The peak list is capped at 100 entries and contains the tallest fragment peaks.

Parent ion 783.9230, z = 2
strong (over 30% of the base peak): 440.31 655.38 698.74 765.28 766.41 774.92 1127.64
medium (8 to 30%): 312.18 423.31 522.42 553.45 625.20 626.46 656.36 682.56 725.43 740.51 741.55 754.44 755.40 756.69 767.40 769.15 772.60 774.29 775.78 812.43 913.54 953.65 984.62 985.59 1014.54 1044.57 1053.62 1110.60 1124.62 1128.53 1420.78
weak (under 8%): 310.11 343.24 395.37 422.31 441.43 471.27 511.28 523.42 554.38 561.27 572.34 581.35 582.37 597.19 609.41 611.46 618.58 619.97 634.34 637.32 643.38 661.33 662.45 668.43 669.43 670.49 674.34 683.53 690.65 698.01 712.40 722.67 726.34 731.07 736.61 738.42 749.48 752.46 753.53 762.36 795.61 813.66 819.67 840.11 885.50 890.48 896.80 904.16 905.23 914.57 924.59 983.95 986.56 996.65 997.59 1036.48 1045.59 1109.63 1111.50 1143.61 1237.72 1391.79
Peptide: NSQIAEELELPPVK, confident
Modified residues: none | Theoretical neutral mass: 1565.8301 Da | Precursor mass error: +0.9 ppm | Matched intensity: 41% | Bond coverage: 10 of 13 | Source protein: Iron-sulfur cluster assembly scaffold protein IscU (BAE27_13595, A0A1E7YX71) | Precursor neutral mass: 1565.831 Da | Residues whose order the peaks leave open: N1-Q3, P12-V13
Interpreted peaks: b3-H2O 312.18, y3 343.24, y4-H2O 422.31, y4-NH3 423.31, y4 440.31, y4 iso1 441.43, y5 553.45, y5 iso1 554.38, b6-H2O 625.20, b6-NH3 626.46, b6 643.38, y6 682.56, b7-H2O 754.44, parent-H2O++ 774.92, y7 795.61, b8 885.50, y8 924.59, b9 1014.54, y9 1053.62, b10-H2O 1109.63, b10-NH3 1110.60, b10-NH3 iso1 1111.50, y10 1124.62, b10 1127.64, b10 iso1 1128.53, y11 1237.72, b13 1420.78

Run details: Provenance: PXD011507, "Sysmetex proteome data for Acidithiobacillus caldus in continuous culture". The sample was sourced from Acidithiobacillus caldus. Experimental condition: strain: DSM 8584; genome: GCF_000175575.2; setting: axenic continuous culture, 38 °C; medium: Mackintosh basal salt medium with 5 mM potassium tetrathionate, pH 2.0. Proteolysis was carried out with trypsin. Instrument = LTQ Orbitrap Elite; fragmentation = CID. Fragments were measured at unit resolution, so match them within 0.5 m/z.